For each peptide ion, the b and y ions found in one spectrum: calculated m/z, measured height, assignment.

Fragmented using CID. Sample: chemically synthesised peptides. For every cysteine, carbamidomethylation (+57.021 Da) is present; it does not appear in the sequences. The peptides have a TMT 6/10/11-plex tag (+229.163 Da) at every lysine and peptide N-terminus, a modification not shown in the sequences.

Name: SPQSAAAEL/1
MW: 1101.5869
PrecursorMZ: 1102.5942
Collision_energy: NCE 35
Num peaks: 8
317.202 3 b1
542.314 11 b3
629.346 19 b4
700.383 42 b5
771.420 63 b6
786.399 28 y8
842.457 62 b7
971.500 100 b8

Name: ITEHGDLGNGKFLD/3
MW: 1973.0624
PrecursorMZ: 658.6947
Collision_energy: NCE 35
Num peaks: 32
247.129 3 y2
343.254 13 b1
355.705 21 b4^2+
376.231 3 y4^2+
384.216 13 b5^2+
441.730 100 b6^2+
444.302 13 b2
461.763 8 y6^2+
490.274 8 y7^2+
498.272 56 b7^2+
526.782 51 b8^2+
546.816 18 y8^2+
573.345 51 b3
583.804 44 b9^2+
604.330 10 y9^2+
612.315 23 b10^2+
632.840 23 y10^2+
701.370 8 y11^2+
710.403 21 b4
751.455 8 y4
765.891 5 y12^2+
767.425 8 b5
790.943 15 b11^2+
808.477 26 y5
816.415 10 y13^2+
864.478 10 b12^2+
882.452 13 b6
922.520 23 y6
979.541 33 y7
995.536 5 b7
1052.557 3 b8
1092.625 8 y8

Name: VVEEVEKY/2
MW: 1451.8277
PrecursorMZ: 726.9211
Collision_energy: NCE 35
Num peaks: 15
329.239 99 b1
384.229 1 y4^2+
428.307 57 b2
448.750 2 y5^2+
513.271 3 y6^2+
539.339 100 y2
557.350 70 b3
668.382 54 y3
686.392 71 b4
767.450 41 y4
785.461 29 b5
896.493 44 y5
914.503 44 b6
1025.535 46 y6
1124.604 53 y7

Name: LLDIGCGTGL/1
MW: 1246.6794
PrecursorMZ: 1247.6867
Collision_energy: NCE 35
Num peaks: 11
456.338 12 b2
564.245 1 y6
571.365 100 b3
677.329 2 y7
684.449 37 b4
741.471 20 b5
901.501 25 b6
905.440 4 y9
958.523 20 b7
1059.571 37 b8
1116.592 32 b9

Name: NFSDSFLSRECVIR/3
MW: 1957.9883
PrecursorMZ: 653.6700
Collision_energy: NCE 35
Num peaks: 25
288.203 1 y2
344.213 3 b1
387.271 2 y3
416.727 2 y6^2+
460.243 2 y7^2+
491.282 4 b2
516.785 4 y8^2+
547.302 9 y4
578.314 7 b3
590.319 4 y9^2+
633.835 100 y10^2+
642.333 12 b9^2+
676.345 8 y5
691.348 3 y11^2+
693.341 41 b4
706.854 3 b10^2+
734.864 2 y12^2+
780.373 7 b5
786.869 15 b11^2+
808.398 12 y13^2+
832.446 2 y6
836.404 24 b12^2+
892.946 19 b13^2+
927.441 7 b6
1040.525 1 b7

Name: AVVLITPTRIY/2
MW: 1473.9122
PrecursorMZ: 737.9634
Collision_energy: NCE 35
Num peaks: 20
301.207 31 b1
400.276 49 b2
451.266 5 y3
488.795 1 y8^2+
499.344 55 b3
538.329 1 y9^2+
552.314 6 y4
587.863 3 y10^2+
590.884 100 b9^2+
612.428 60 b4
647.426 37 b10^2+
649.367 27 y5
725.512 41 b5
750.414 29 y6
826.560 44 b6
863.499 38 y7
976.583 47 y8
1024.660 2 b8
1075.651 45 y9
1174.719 24 y10

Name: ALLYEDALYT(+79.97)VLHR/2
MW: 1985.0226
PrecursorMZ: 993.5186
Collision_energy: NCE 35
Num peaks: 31
301.207 8 b1
312.178 4 y2
414.291 15 b2
425.262 19 y3
491.250 8 y7^2+
524.330 24 y4
526.768 2 y8^2+
527.375 23 b3
584.282 1 y9^2+
648.803 2 y10^2+
690.439 32 b4
705.344 6 y5
730.334 4 y11^2+
819.481 54 b5
843.419 9 y13^2+
868.408 30 y6
906.463 15 b13^2+
934.508 100 b6
981.492 8 y7
1005.545 17 b7
1052.529 30 y8
1118.630 21 b8
1167.556 9 y9
1281.693 23 b9
1296.598 3 y10
1459.662 7 y11
1462.707 1 b10
1572.746 3 y12
1674.859 6 b12
1685.830 3 y13
1811.918 4 b13

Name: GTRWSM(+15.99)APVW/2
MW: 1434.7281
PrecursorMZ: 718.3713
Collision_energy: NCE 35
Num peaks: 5
401.218 12 y3
518.266 12 b7^2+
566.792 12 b8^2+
616.326 100 b9^2+
1035.524 12 b7

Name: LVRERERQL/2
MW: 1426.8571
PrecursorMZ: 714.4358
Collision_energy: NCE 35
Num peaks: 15
343.254 8 b1
416.262 46 y3
442.323 10 b2
493.778 4 y7^2+
506.809 8 b6^2+
543.312 10 y8^2+
545.304 24 y4
584.859 94 b7^2+
598.424 68 b3
648.889 64 b8^2+
701.405 40 y5
727.466 34 b4
830.448 14 y6
883.568 100 b5
1012.610 12 b6

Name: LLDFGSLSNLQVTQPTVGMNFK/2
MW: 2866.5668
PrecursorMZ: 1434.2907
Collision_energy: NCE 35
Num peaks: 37
456.338 2 b2
523.344 6 y2
571.365 21 b3
637.387 3 y3
718.434 5 b4
768.428 4 y4
775.455 7 b5
789.929 2 y12^2+
825.449 27 y5
846.471 1 y13^2+
862.487 9 b6
924.517 6 y6
947.009 3 y15^2+
975.571 10 b7
1003.551 1 y16^2+
1025.565 7 y7
1047.067 2 y17^2+
1062.603 17 b8
1075.578 2 y18^2+
1122.618 100 y8
1149.112 5 y19^2+
1176.646 20 b9
1206.625 5 y20^2+
1250.677 14 y9
1263.167 3 y21^2+
1289.730 24 b10
1351.724 39 y10
1417.789 24 b11
1450.793 15 y11
1516.857 35 b12
1578.851 17 y12
1617.905 12 b13
1691.935 9 y13
1745.964 36 b14
1805.978 7 y14
1893.010 12 y15
1944.064 4 b16

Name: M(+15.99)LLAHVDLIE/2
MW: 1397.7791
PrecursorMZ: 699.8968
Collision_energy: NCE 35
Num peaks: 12
374.229 1 y3
406.239 9 b5^2+
455.773 7 b6^2+
513.286 60 b7^2+
569.828 100 b8^2+
603.374 3 b3
626.370 57 b9^2+
674.411 5 b4
725.383 2 y6
811.470 4 b5
910.538 4 b6
1025.565 1 b7

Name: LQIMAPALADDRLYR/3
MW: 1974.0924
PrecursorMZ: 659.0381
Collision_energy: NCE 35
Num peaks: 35
304.187 100 y4^2+
338.182 11 y2
343.254 18 b1
361.701 84 y5^2+
419.214 3 y6^2+
451.266 17 y3
454.733 2 y7^2+
471.313 29 b2
511.275 4 y8^2+
546.793 7 y9^2+
584.397 51 b3
595.320 34 y10^2+
607.367 21 y4
630.838 37 y11^2+
696.359 23 y12^2+
715.437 41 b4
722.394 14 y5
752.901 35 y13^2+
762.924 19 b12^2+
786.474 80 b5
816.930 37 y14^2+
819.466 21 b13^2+
837.421 12 y6
883.527 2 b6
900.998 52 b14^2+
908.458 24 y7
954.564 21 b7
1021.543 2 y8
1067.648 6 b8
1092.580 1 y9
1138.686 3 b9
1189.632 4 y10
1253.713 34 b10
1260.670 1 y11
1368.740 17 b11

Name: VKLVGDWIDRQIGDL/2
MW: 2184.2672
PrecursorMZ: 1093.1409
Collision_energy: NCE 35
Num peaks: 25
628.892 1 b7^2+
685.434 2 b8^2+
686.497 5 b2
701.394 16 y6
742.948 4 b9^2+
799.581 9 b3
816.421 2 y7
820.998 5 b10^2+
885.027 6 b11^2+
898.649 6 b4
929.505 3 y8
941.569 7 b12^2+
955.670 2 b5
970.080 3 b13^2+
1027.594 100 b14^2+
1070.697 35 b6
1115.584 23 y9
1230.611 1 y10
1256.777 2 b7
1287.633 4 y11
1369.861 2 b8
1386.701 3 y12
1484.888 17 b9
1499.785 2 y13
1857.043 1 y14